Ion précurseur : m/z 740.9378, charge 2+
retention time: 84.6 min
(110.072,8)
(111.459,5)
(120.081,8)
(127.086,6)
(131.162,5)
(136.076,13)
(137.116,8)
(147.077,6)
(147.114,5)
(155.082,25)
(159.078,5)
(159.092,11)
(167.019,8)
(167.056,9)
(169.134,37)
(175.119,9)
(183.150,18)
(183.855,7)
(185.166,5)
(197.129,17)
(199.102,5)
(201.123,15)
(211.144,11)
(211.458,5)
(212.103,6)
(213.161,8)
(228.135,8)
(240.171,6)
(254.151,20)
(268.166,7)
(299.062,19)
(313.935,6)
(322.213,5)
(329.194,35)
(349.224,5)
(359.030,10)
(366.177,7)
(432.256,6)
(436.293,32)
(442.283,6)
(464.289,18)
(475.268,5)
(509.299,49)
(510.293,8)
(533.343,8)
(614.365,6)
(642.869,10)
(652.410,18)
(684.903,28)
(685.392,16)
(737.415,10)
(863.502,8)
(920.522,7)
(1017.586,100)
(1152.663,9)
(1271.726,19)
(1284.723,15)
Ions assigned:
GP-CO internal: 127.086
GP internal: 155.082
a2: 169.134
y1: 175.119
PL-CO internal: 183.150
b2: 197.129
PL internal: 211.144
PN internal: 212.103
b3: 254.151
GPL internal: 268.166
y3: 329.194
PGPN internal: 366.177
y8^2: 432.256
a5: 436.293
y4: 442.283
b5: 464.289
y10^2: 509.299
y12^2: 614.365
y13^2: 642.869
y6: 652.410
y8: 863.502
y9: 920.522
y10: 1017.586
b12: 1152.663
y13: 1284.723
Possible identities: {"PVGPLPGPNPILPGR": "99%"}
Formula: C69H113N19O17; Monoisotopic mass: 1479.8562 Da; Precursor error: +3.3 ppm; Share of listed intensity explained: 63%; Cleavages seen: 9 of 14; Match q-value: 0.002; Organism: Homo sapiens; Peptide ends: one end was not made by the enzyme

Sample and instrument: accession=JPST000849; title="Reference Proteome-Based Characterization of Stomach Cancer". This sample is of Homo sapiens origin. The sample: strain: SNU-1; material: cells; health: stomach cancer; fraction: fraction 7. The proteins had been digested by trypsin. The peptide ions were fragmented by HCD; the mass spectrometer was Q Exactive.